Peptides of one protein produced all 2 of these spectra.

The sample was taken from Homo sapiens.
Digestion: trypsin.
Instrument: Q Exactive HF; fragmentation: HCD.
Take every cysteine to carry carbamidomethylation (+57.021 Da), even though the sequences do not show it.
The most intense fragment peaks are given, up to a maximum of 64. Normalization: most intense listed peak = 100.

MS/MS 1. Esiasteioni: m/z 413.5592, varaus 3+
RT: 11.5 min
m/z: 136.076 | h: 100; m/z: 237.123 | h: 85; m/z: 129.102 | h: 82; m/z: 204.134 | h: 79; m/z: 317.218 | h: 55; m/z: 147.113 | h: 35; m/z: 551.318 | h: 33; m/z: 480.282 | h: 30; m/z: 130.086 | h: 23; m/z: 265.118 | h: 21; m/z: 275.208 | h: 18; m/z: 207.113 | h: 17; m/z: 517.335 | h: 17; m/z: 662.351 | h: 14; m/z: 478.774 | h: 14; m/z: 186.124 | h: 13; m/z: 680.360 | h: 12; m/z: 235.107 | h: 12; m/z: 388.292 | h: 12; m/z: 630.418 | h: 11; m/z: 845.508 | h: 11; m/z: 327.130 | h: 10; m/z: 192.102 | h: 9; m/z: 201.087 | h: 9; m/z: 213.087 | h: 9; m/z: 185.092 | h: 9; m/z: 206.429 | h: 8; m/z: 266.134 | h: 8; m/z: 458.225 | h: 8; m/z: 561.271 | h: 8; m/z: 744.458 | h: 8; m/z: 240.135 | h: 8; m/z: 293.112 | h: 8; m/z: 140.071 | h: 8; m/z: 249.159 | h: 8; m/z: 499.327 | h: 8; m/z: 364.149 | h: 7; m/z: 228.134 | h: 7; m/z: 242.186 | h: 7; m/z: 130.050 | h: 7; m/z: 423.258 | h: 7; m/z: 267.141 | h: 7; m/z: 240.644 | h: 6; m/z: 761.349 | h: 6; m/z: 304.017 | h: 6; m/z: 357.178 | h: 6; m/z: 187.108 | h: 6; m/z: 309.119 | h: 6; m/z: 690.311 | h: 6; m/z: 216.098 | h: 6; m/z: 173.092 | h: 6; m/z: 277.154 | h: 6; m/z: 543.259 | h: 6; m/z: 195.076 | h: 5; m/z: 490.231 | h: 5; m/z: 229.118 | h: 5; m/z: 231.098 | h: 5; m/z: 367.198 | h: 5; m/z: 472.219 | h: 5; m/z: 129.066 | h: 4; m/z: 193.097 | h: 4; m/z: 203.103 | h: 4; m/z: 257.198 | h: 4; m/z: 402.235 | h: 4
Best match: TYETNLEIKK
Certainty: confident, 99%
Annotation:
136.076 → imm. Y
237.123 → a2
129.102 → y1-H2O
147.113 → y1
130.086 → y1-NH3
265.118 → b2
275.208 → y2
517.335 → y4
478.774 → y8-H2O++
388.292 → y3
630.418 → y5
845.508 → y7
458.225 → internal ETNL
744.458 → y6
499.327 → y4-H2O
423.258 → y7++
357.178 → internal NLE
257.198 → y2-H2O
Probably co-isolated: MKETAEAYLGK [z=3] - y2 204.134, y3 317.218, y4 480.282, b4 490.231, y5 551.318, b5 561.271, y6 680.360, b6 690.311, b7 761.349

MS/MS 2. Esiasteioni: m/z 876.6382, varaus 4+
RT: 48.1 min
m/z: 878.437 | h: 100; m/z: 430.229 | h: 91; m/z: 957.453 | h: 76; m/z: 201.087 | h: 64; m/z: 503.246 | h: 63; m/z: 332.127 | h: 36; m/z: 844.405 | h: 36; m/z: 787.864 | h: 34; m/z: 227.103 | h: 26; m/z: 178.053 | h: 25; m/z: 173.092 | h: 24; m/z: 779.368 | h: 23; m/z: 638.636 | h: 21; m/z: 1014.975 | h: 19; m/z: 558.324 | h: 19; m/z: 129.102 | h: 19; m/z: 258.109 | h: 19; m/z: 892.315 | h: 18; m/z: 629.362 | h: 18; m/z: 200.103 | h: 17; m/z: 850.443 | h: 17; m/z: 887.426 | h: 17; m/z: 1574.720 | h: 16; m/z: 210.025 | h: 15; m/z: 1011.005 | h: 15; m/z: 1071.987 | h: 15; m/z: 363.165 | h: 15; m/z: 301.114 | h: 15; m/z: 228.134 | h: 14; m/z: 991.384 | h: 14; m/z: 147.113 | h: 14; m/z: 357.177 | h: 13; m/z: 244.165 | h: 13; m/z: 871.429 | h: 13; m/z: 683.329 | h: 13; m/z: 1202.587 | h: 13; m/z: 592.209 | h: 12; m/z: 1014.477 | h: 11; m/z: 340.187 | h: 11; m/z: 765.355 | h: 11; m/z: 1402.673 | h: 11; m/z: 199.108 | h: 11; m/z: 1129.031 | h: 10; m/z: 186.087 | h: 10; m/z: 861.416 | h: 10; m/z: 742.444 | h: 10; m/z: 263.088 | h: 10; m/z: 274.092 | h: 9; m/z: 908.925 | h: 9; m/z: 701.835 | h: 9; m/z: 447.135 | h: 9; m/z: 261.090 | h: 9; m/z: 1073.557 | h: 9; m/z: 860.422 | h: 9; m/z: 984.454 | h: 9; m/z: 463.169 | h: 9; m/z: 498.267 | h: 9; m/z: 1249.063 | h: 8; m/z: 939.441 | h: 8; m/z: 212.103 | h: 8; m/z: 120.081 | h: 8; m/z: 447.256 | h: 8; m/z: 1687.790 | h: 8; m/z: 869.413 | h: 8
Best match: AEMMEDGQVQEIDNPELGDAEEDSELAKPGEK
Certainty: confident, 99%
Annotation:
430.229 → y4
957.453 → y18++
201.087 → b2
332.127 → b3
844.405 → y16++
787.864 → y15++
227.103 → internal PE
173.092 → a2
638.636 → y18+++
1014.975 → y19++ 13C
558.324 → y5
129.102 → y1-H2O
258.109 → internal QE
892.315 → b8
629.362 → y6
1574.720 → y15
1071.987 → y20++
301.114 → internal DGQ
228.134 → internal QV
991.384 → b9
147.113 → y1
357.177 → internal VQE
1202.587 → y11
592.209 → b5
1014.477 → y19++
340.187 → internal PEL
1402.673 → y13
199.108 → internal PE-CO
186.087 → internal GQ
742.444 → y7
263.088 → internal MM
908.925 → y17++
701.835 → y13++
261.090 → internal EM
1073.557 → y10
463.169 → b4
212.103 → internal NP
1687.790 → y16

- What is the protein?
  NACHT, LRR and PYD domains-containing protein 7 (NLRP7, Q8WX94).

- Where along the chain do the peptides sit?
  AEMMEDGQVQEIDNPELGDAEEDSELAKPGEK (89-120), TYETNLEIKK (940-949).

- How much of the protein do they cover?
  In residues: 42 of 980, or 4%.